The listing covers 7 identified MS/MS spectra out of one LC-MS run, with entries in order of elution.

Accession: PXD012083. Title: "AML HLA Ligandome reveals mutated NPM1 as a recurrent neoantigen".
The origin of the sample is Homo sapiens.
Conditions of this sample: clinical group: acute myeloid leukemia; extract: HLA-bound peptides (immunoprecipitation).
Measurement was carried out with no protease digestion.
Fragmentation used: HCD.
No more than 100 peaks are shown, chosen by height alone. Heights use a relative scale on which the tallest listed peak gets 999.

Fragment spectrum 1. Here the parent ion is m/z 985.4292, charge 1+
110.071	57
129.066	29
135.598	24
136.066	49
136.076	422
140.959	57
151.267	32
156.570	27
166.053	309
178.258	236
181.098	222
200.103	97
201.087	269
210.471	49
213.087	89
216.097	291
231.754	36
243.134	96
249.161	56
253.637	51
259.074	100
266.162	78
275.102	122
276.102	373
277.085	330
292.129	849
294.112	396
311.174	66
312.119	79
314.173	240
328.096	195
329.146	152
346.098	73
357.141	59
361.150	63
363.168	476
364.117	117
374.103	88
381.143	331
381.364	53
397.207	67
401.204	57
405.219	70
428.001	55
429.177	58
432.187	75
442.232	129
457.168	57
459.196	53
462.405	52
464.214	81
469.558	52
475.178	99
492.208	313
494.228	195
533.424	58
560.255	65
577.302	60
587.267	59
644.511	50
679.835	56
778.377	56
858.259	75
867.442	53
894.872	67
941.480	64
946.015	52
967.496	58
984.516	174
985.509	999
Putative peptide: YQAELSQM[+15.9949], 99%
Modifications: oxidation on M8
Formula: C41H64N10O16S
Monoisotopic mass: 984.4222 Da
Mass error: -0.3 ppm
Matched intensity: 44%
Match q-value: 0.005
Residues whose order the peaks leave open: Y1-Q2
Assignments:
- 166.053: y1
- 294.112: y2
- 381.143: y3
- 494.228: y4
- 292.129: b2
- 363.168: b3
- 492.208: b4
- 276.102: y2-H2O
- 475.178: b4-NH3
- 464.214: a4
- 314.173: int. AEL
- 329.146: int. QAE
- 401.204: int. AELS
- 442.232: int. QAEL
- 136.076: imm. Y

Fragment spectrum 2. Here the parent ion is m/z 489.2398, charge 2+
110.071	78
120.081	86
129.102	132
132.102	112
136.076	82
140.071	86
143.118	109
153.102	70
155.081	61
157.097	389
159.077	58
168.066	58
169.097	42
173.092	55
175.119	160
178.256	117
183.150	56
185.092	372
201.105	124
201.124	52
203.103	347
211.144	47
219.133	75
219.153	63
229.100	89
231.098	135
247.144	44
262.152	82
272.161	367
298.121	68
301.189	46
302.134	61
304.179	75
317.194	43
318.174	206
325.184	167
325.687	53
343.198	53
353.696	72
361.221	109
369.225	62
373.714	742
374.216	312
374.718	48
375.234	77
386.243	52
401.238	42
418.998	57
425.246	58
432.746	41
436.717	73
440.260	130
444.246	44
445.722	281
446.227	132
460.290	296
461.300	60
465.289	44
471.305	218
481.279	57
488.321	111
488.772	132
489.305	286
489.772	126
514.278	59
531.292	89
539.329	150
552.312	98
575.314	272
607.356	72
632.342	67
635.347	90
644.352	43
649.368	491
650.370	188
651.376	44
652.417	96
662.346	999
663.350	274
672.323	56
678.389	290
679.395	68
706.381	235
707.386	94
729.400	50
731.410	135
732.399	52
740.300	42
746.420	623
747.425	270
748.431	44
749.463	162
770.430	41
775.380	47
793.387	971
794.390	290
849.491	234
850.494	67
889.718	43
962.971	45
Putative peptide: SPMSDVVSR, 99%
Modifications: none
Formula: C39H68N12O15S
Monoisotopic mass: 976.4648 Da
Mass error: +0.3 ppm
Matched intensity: 33%
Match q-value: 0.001
Residues whose order the peaks leave open: none
Assignments:
- 175.119: y1
- 262.152: y2
- 361.221: y3
- 460.290: y4
- 575.314: y5
- 662.346: y6
- 793.387: y7
- 445.722: y8++
- 185.092: b2
- 775.380: y7-H2O
- 436.717: y8-H2O++
- 298.121: b3-H2O
- 157.097: a2
- 302.134: int. SDV
- 446.227: y8++ isotope
- 663.350: y6 isotope
- 794.390: y7 isotope

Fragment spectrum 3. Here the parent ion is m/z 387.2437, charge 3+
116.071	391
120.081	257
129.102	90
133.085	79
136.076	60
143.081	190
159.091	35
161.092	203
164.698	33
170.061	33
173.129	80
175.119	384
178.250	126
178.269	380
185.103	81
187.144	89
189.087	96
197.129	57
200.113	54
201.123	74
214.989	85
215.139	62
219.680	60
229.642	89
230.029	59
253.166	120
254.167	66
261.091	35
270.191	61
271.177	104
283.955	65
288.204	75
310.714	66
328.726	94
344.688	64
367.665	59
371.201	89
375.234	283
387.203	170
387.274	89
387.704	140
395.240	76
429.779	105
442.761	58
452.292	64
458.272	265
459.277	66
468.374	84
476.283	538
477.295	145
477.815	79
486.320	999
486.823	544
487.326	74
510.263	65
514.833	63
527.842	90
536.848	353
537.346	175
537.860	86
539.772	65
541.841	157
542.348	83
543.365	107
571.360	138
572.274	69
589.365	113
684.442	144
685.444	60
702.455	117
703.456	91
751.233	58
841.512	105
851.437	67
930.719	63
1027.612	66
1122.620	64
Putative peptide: STIRLLTSLR, 99%
Modifications: none
Formula: C50H94N16O15
Monoisotopic mass: 1158.7085 Da
Mass error: +0.7 ppm
Matched intensity: 56%
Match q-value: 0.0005
Residues whose order the peaks leave open: none
Assignments:
- 175.119: y1
- 288.204: y2
- 375.234: y3
- 476.283: y4
- 589.365: y5
- 702.455: y6
- 429.779: y7++
- 486.320: y8++
- 536.848: y9++
- 189.087: b2
- 458.272: b4
- 229.642: b4++
- 571.360: b5
- 684.442: b6
- 270.191: y2-H2O
- 271.177: y2-NH3
- 477.815: y8-NH3++
- 527.842: y9-H2O++
- 161.092: a2
- 543.365: a5
- 173.129: int. SL-CO
- 187.144: int. TI-CO
- 197.129: int. TI-H2O
- 201.123: int. SL
- 215.139: int. TI
- 459.277: b4 isotope
- 486.823: y8++ isotope
- 487.326: y8++ 2nd isotope
- 537.346: y9++ isotope
- 685.444: b6 isotope
- 703.456: y6 isotope

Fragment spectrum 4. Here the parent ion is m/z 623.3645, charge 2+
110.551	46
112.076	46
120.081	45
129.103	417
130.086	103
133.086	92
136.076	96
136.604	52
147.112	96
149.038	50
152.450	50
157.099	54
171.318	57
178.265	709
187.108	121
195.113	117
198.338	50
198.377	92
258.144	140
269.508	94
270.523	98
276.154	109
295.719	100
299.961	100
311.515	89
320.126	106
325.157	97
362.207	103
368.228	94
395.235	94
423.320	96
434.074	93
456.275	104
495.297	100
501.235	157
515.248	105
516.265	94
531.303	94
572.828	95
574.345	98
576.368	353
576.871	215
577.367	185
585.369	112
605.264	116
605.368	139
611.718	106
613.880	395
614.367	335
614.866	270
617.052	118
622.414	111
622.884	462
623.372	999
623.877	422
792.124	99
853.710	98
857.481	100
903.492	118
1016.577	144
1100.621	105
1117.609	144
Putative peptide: KTINWTLLEK, 99%
Modifications: none
Formula: C58H96N14O16
Monoisotopic mass: 1244.7129 Da
Mass error: +1.3 ppm
Matched intensity: 22%
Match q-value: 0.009
Residues whose order the peaks leave open: W5-L7
Assignments:
- 147.112: y1
- 276.154: y2
- 395.235: y6++
- 903.492: y7
- 1016.577: y8
- 1117.609: y9
- 857.481: b7
- 129.103: y1-H2O
- 130.086: y1-NH3
- 258.144: y2-H2O
- 585.369: y5-H2O
- 614.367: precursor-H2O++
- 614.866: precursor-H2O++ isotope

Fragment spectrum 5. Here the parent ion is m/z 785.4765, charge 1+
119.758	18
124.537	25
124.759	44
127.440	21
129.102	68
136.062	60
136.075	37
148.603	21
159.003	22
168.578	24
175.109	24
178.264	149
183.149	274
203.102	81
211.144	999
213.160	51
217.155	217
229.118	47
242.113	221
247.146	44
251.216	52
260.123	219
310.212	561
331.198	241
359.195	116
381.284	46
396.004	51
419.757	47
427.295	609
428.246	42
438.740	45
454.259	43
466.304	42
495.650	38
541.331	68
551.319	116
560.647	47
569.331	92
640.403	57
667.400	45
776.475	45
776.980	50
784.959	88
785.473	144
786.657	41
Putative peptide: TTGVPLVV, 95%
Modifications: none
Formula: C36H64N8O11
Monoisotopic mass: 784.4695 Da
Mass error: -0.3 ppm
Matched intensity: 46%
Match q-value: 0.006
Residues whose order the peaks leave open: P5-L6
Assignments:
- 217.155: y2
- 427.295: y4
- 203.102: b2
- 260.123: b3
- 359.195: b4
- 569.331: b6
- 551.319: b6-H2O
- 175.109: a2
- 331.198: a4
- 541.331: a6
- 785.473: precursor
- 310.212: int. VPL

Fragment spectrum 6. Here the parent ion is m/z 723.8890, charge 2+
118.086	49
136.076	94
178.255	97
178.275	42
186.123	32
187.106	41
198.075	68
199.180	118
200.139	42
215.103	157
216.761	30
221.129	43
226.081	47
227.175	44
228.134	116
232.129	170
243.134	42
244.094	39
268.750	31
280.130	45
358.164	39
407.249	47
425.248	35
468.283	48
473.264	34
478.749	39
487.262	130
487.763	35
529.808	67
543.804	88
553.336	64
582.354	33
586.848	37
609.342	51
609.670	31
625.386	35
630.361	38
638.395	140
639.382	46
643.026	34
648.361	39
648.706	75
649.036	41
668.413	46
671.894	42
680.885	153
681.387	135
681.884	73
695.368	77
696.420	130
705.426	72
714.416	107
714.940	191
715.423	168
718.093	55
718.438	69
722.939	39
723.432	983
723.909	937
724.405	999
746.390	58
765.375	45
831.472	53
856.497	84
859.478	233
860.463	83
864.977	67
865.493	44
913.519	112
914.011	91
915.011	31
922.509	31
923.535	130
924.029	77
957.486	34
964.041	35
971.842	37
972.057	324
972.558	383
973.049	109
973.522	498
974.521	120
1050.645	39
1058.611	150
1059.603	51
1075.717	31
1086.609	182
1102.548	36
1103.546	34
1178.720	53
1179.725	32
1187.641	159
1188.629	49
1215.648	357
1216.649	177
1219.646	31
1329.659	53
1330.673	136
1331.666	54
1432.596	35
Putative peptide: LNIRQAYNLENV, 99%
Modifications: none
Formula: C63H103N19O20
Monoisotopic mass: 1445.7627 Da
Mass error: +0.5 ppm
Matched intensity: 25%
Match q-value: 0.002
Residues whose order the peaks leave open: L1-N2, I3-Q5
Assignments:
- 118.086: y1
- 232.129: y2
- 1219.646: y10
- 228.134: b2
- 625.386: b5
- 696.420: b6
- 859.478: b7
- 973.522: b8
- 487.262: b8++
- 1086.609: b9
- 543.804: b9++
- 1215.648: b10
- 215.103: y2-NH3
- 478.749: b8-NH3++
- 200.139: a2
- 1058.611: a9
- 136.076: imm. Y
- 487.763: b8++ isotope
- 974.521: b8 isotope
- 1216.649: b10 isotope

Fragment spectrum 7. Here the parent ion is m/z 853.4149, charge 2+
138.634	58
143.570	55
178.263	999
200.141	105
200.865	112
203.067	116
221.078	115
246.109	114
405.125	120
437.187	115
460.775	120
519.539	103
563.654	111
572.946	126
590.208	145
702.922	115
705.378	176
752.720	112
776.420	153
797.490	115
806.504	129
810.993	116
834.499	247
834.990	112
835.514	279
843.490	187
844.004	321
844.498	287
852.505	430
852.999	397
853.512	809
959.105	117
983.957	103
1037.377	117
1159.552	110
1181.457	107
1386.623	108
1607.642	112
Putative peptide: SDDSNAVQLAKSLGVDS, 90%
Modifications: none
Formula: C69H116N20O30
Monoisotopic mass: 1704.8166 Da
Mass error: -0.8 ppm
Matched intensity: 11%
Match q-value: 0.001
Residues whose order the peaks leave open: S1-D2, D3-S4, N5-A6, V7-L9, K11-V15, D16-S17
Assignments:
- 221.078: y2
- 705.378: y7
- 776.420: y8
- 203.067: b2
- 405.125: b4
- 590.208: b6